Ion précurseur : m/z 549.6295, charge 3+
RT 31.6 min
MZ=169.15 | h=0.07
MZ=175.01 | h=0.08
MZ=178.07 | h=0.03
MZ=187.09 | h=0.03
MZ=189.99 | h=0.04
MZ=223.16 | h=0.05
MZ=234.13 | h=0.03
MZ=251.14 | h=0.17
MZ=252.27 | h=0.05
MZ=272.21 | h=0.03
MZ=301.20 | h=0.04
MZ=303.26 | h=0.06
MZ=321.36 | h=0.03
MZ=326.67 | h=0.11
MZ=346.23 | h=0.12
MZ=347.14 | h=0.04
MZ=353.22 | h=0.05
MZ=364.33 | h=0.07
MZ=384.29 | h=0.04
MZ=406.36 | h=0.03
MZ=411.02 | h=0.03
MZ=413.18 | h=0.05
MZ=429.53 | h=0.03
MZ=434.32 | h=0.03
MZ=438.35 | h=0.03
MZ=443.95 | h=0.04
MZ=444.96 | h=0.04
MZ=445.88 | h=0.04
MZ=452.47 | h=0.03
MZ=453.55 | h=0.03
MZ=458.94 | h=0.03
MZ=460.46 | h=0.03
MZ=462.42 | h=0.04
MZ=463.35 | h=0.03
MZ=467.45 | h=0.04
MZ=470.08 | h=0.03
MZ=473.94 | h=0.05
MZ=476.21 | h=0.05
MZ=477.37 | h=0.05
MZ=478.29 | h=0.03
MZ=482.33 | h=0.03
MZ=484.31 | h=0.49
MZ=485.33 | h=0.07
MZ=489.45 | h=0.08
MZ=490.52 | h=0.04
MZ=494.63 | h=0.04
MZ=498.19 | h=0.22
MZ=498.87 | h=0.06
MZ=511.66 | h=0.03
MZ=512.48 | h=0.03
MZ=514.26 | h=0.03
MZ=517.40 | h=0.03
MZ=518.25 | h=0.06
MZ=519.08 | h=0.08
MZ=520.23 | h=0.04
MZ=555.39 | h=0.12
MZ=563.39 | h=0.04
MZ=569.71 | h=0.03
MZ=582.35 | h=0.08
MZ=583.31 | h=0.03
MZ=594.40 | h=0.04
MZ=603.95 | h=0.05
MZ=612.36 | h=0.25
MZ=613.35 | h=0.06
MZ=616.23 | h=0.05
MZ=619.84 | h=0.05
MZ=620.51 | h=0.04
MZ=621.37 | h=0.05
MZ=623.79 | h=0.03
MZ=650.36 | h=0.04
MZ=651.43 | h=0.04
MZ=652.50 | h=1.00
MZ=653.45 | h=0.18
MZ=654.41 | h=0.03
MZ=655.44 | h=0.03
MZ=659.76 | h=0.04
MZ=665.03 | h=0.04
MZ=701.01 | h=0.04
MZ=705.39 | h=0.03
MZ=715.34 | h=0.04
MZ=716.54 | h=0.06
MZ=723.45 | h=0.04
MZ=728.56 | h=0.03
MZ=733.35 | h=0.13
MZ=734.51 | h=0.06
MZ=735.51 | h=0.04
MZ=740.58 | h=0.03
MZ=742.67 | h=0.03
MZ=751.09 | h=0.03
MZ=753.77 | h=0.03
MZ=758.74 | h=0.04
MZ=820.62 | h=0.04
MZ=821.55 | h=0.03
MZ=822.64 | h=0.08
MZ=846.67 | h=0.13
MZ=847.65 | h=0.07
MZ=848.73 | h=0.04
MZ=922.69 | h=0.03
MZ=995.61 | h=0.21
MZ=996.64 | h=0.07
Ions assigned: y6 at 652.50 | y4 at 484.31 | b8(2+) at 498.19 | b8 at 995.61 | y6 isotope at 653.45 | b2 at 346.23 | y5 at 555.39 | y6(2+) or b8-18(3+) at 326.67 | y1 at 175.01 | y8 at 822.64 | y4 isotope at 485.33 | b8 isotope at 996.64
Sequences that fit:
1. [+57.0215]-C[+57.0215]KVHNEGLPAPIVR | likely, 80%
2. C[+57.0215]K[+57.0215]VHNEGLPAPIVR | unlikely, 10%

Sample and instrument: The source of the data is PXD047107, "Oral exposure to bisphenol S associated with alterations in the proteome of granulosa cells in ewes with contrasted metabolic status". Source organism: Ovis aries. Conditions of this sample: strain: Ile-de-France; material: granulosa cells from preovulatory follicles; fraction: gel band 3. Proteins were digested with trypsin. Mass spectrometer used: LTQ Orbitrap Velos. Low-resolution MS/MS; allow 0.5 m/z on fragment masses.